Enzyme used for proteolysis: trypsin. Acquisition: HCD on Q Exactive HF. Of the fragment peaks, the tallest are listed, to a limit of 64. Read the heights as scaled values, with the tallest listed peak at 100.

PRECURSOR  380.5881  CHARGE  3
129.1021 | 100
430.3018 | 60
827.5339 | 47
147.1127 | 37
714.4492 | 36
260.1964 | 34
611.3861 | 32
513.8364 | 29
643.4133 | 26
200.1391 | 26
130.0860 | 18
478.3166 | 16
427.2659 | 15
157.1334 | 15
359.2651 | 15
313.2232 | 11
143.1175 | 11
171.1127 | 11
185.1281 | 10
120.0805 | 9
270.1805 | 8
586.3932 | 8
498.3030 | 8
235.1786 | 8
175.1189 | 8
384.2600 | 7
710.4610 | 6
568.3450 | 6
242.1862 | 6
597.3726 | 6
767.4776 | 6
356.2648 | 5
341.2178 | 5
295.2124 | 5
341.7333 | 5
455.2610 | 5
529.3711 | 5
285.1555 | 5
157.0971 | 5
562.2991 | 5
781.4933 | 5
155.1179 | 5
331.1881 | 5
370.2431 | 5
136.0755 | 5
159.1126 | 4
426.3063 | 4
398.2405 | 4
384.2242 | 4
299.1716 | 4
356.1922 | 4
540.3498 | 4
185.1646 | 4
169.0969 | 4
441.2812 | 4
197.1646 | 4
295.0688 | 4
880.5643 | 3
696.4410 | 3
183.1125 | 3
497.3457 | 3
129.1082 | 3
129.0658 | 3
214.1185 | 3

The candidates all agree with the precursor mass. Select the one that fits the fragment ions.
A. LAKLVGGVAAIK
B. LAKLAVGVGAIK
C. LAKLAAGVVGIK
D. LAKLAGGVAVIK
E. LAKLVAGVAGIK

D, that is, LAKLAGGVAVIK. The counts of b and y ions that match are 10 for A, 12 for B, 13 for C, 19 for D and 11 for E.

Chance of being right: 99%
Peak identities:
- 129.1021: y1-18
- 430.3018: y4
- 827.5339: y9
- 147.1127: y1
- 714.4492: y8
- 260.1964: y2
- 611.3861: b7
- 513.8364: y11(2+)
- 643.4133: y7
- 200.1391: internal AK
- 130.0860: y1-17
- 478.3166: y10(2+)
- 157.1334: a2
- 359.2651: y3
- 313.2232: b3
- 143.1175: internal VA-28
- 171.1127: internal VA
- 185.1281: b2
- 270.1805: internal VAV
- 586.3932: y6
- 384.2600: internal AKLA
- 710.4610: b8
- 242.1862: y2-18
- 295.2124: b3-18
- 529.3711: y5
- 285.1555: internal AGGV
- 157.0971: internal GV
- 781.4933: b9
- 370.2431: internal KLAG
- 426.3063: b4
- 299.1716: internal LAGG
- 880.5643: b10
- 497.3457: b5
- 129.0658: internal AG
- 214.1185: internal GGV